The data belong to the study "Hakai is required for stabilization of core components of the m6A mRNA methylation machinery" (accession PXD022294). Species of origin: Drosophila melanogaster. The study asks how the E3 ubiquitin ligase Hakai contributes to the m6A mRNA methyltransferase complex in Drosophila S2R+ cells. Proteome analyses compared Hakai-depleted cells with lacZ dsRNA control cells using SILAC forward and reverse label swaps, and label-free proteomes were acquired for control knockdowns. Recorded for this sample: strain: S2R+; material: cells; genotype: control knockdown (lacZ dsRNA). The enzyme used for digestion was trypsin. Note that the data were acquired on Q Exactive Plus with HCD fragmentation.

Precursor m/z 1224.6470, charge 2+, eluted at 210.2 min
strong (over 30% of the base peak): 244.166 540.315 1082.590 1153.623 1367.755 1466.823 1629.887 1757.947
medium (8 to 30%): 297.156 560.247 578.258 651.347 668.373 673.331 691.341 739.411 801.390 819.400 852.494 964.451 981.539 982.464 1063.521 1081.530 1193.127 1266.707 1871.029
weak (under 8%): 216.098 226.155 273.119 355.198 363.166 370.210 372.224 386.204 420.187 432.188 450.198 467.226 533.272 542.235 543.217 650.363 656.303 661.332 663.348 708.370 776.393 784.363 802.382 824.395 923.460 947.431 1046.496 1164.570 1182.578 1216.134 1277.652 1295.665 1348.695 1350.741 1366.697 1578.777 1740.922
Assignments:
244.166 y2 +PK
372.224 y3 +Q
540.315 y5 +PA
668.373 y6 +Q
739.411 y7 +A
852.494 y8 +I
981.539 y9 +Q(deam)
1082.590 y10 +T
1153.623 y11 +A
1266.707 y12 +L
1367.755 y13 +T
1466.823 y14 +V
1629.887 y15 +Y
1757.947 y16 +Q
1871.029 y17 +L
363.166 b4
450.198 b5 +S
578.258 b6 +Q
691.341 b7 +L
819.400 b8 +Q
982.464 b9 +Y
1081.530 b10 +V
1182.578 b11 +T
1295.665 b12 +L
1366.697 b13 +A
226.155 y2-H2O
355.198 y3-NH3
651.347 y6-NH3
1740.922 y16-NH3
432.188 b5-H2O
560.247 b6-H2O
673.331 b7-H2O
801.390 b8-H2O
802.382 b8-NH3
964.451 b9-H2O
1063.521 b10-H2O
1164.570 b11-H2O
1277.652 b12-H2O
1348.695 b13-H2O
1578.777 b15-H2O
663.348 a7
1216.134 precursor-NH3^2+
216.098 int SQ
273.119 int GSQ
297.156 int AQP
370.210 int QLQ
386.204 int GSQL
420.187 int FGSQ
533.272 int QLQY
What it could be: {"SAFGSQLQYVTLATQ(deam)IAQPAQPK": "confident, 99%"}
Molecular formula: C110H174N28O35
Mass error: +4.0 ppm
Share of listed intensity explained: 93%
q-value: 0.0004
Protein: Adenylyl cyclase-associated protein (capt, Q9VPX6)
Taxon: Drosophila melanogaster
Neutral mass: 2447.279 Da